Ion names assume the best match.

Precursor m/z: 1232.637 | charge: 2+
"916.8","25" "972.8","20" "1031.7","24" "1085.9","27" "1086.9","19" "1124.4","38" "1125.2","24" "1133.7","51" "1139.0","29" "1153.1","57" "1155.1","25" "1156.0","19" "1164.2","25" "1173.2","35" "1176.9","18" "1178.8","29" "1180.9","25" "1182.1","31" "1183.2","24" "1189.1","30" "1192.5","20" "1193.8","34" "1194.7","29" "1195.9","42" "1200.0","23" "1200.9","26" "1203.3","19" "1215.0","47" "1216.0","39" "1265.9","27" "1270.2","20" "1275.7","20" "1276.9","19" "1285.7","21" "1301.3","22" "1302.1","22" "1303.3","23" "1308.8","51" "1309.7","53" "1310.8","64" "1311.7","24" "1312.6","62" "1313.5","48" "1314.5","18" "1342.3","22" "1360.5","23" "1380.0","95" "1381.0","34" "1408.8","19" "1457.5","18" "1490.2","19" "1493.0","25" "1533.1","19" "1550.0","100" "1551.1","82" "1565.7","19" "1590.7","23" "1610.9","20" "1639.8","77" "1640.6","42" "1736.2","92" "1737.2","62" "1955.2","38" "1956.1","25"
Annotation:
- 916.8: y8
- 1031.7: y9
- 1178.8: y10
- 1265.9: y11
- 1380.0: y12
- 1493.0: y13
- 1550.0: y14
- 1736.2: y15
- 972.8: b9
- 1085.9: b10
- 1200.0: b11
- 1086.9: b10 13C
- 1381.0: y12 13C
- 1551.1: y14 13C
- 1737.2: y15 13C
Candidate: IAVQGFIWGINSFDQWGVELGK
Assignment confidence: good, 90%
Could also be: none found
Cleavages seen: 8 of 21 | Order not fixed by the main ion series: I1-I7, Q15-K22

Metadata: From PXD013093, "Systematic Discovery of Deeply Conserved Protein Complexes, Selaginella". The biological material was derived from Selaginella moellendorffii. Sample conditions: run type: fraction series; material: green tissue; extract: native protein extract, size exclusion chromatography; fraction: SEC fraction 23. The peptides result from digestion with trypsin. Instrument of acquisition: Orbitrap Fusion Lumos. Fragment tolerance: 0.5 m/z.